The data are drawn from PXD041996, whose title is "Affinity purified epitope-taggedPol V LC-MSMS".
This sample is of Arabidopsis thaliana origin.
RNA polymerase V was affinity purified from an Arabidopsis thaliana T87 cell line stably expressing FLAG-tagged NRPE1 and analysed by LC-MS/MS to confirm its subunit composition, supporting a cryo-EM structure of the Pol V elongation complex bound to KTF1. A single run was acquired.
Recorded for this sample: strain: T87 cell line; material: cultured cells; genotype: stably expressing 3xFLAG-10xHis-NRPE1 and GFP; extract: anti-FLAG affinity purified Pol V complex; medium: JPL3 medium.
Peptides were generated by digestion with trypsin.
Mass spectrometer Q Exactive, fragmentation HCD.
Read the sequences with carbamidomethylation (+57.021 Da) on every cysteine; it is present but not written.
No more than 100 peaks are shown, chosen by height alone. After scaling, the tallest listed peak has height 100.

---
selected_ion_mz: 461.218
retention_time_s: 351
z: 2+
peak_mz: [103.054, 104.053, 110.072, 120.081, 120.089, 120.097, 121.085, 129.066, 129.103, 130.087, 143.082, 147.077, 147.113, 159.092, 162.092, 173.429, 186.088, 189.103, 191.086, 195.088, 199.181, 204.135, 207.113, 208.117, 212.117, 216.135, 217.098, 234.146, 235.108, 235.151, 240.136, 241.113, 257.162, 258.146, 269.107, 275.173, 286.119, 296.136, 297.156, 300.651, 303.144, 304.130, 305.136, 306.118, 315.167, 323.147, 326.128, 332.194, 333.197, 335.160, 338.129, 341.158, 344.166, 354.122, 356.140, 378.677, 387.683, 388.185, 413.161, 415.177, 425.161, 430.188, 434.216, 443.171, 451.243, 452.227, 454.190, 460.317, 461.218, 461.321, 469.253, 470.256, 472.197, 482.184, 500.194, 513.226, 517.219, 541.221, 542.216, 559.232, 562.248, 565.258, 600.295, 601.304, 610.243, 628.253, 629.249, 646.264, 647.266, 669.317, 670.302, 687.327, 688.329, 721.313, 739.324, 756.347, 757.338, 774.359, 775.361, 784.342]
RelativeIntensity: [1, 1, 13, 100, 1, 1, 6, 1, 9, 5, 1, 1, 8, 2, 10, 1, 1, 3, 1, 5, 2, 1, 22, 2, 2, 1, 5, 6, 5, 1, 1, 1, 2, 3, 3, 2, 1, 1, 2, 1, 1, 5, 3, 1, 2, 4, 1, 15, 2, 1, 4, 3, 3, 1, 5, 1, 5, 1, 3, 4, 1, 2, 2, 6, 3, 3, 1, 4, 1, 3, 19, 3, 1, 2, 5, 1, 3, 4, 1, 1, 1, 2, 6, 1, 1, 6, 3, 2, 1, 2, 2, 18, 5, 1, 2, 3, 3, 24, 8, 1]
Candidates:
  FSSMHGQK (prob. 0.99)
Calculated monoisotopic mass: 920.4174 Da | Bond coverage: 7 of 7 | Precursor neutral mass: 920.421 Da
Identified fragments:
M immonium	104.053
H immonium	110.072
F immonium	120.081
F immonium M+1	121.085
y1-H2O	129.103
y1-NH3	130.087
y1	147.113
internal GQ	186.088
internal HG	195.088
a2	207.113
a2 M+1	208.117
b2-H2O	217.098
b2	235.108
internal MH-CO	241.113
y2-H2O	257.162
y2-NH3	258.146
internal MH	269.107
y2	275.173
y5 2+	300.651
b3-H2O	304.130
y3-NH3	315.167
internal HGQ	323.147
internal MHG	326.128
y3	332.194
y3 M+1	333.197
y6-H2O 2+	335.160
internal SMH-H2O	338.129
y6 2+	344.166
internal SMH	356.140
y7-H2O 2+	378.677
y7 2+	387.683
y7 2+ M+1	388.185
internal SMHG	413.161
internal SSMH	443.171
y4-H2O	451.243
y4-NH3	452.227
internal MHGQ	454.190
prec 2+	461.218
y4	469.253
y4 M+1	470.256
y5	600.295
y5 M+1	601.304
y6-H2O	669.317
y6-NH3	670.302
y6	687.327
y6 M+1	688.329
y7-H2O	756.347
y7-NH3	757.338
y7	774.359
y7 M+1	775.361